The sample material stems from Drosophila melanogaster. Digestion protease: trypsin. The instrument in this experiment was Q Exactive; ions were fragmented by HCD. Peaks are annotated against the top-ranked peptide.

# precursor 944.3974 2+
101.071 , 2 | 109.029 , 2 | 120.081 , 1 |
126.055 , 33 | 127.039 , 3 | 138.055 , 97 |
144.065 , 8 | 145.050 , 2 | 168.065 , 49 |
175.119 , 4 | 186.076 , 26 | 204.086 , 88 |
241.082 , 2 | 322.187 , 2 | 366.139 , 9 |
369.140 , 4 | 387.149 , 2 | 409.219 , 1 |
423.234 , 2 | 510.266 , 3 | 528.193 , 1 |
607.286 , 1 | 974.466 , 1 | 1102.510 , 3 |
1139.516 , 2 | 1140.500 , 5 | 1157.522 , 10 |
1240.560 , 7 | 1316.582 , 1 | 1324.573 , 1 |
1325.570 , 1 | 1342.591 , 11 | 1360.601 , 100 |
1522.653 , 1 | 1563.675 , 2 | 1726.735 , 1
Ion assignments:
175.119,y(1) +R
322.187,y(2) +F
423.234,y(3) +T
510.266,y(4) +S
387.149,b(3) +EEQ
607.286,y(5)-NH3
241.082,b(2)-H2O
369.140,b(3)-H2O
138.055,oxonium HexNAc fragment
144.065,oxonium HexNAc fragment
168.065,oxonium HexNAc-2H2O
186.076,oxonium HexNAc-H2O
204.086,oxonium HexNAc
366.139,oxonium HexHexNAc
528.193,oxonium Hex2HexNAc
1157.522,Y0
1360.601,Y1
1563.675,Y2
101.071,imm Q
120.081,imm F
Leading candidate: EEQFN[Glycan:HexNAc2Hex2]STFR
Match probability: 90%
Could also be: -
Calculated mass: 1886.7793 Da; Precursor error: +0.5 ppm; Intensity explained: 84%; Bond coverage: 5 of 8; Precursor neutral mass: 1886.780 Da; Residues the ladder does not order: E1-Q3, F4-N5